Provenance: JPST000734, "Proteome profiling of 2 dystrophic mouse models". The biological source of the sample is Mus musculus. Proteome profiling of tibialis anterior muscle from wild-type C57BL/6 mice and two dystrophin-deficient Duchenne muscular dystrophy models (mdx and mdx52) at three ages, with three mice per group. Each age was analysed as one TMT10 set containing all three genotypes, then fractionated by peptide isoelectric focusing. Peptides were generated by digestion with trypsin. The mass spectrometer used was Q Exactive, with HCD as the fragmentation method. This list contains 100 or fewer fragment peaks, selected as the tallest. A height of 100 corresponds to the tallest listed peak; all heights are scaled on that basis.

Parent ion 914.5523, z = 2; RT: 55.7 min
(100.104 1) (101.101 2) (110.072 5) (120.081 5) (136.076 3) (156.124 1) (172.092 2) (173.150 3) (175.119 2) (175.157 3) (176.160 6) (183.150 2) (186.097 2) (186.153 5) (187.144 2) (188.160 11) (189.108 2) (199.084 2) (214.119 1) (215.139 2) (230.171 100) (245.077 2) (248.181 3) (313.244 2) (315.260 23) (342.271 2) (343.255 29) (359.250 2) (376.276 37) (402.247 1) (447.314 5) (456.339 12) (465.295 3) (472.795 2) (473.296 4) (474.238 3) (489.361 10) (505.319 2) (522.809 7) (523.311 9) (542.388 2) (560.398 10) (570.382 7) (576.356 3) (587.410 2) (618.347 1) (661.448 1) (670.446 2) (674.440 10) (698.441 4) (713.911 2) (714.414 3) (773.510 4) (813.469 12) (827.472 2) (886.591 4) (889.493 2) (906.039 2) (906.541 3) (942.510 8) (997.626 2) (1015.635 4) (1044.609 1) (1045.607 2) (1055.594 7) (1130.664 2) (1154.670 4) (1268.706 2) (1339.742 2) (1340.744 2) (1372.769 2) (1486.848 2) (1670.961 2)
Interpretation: [TMT6plex]-ILNQDELVNALK[TMT6plex]
Assignment confidence: confident, 99%
Competing matches: none
PTMs: a TMT 6/10/11-plex tag on the N-terminus and a TMT 6/10/11-plex tag on K12
Elemental formula: C76[13C]8H144N18[15N]2O24
Error: +1.6 ppm
Cleavages seen: 11 of 11
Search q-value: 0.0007
Protein: EGF domain-specific O-linked N-acetylglucosamine transferase (Eogt, Q8BYW9)
Residues: 379-390
Residues whose order the peaks leave open: none
Fragment assignments:
* 214.119 = internal VN
* 230.171 = cleaved tag
* 245.077 = internal DE
* 315.260 = a1
* 343.255 = b1
* 359.250 = y1-NH3
* 376.276 = y1
* 456.339 = b2
* 489.361 = y2
* 542.388 = a3
* 560.398 = y3
* 570.382 = b3
* 670.446 = a4
* 674.440 = y4
* 698.441 = b4
* 773.510 = y5
* 813.469 = b5
* 886.591 = y6
* 906.039 = precursor-NH3 2+
* 906.541 = precursor-NH3 2+ 13C
* 942.510 = b6
* 997.626 = y7-H2O
* 1015.635 = y7
* 1055.594 = b7
* 1130.664 = y8
* 1154.670 = b8
* 1268.706 = b9
* 1339.742 = b10
* 1340.744 = b10 13C
* 1372.769 = y10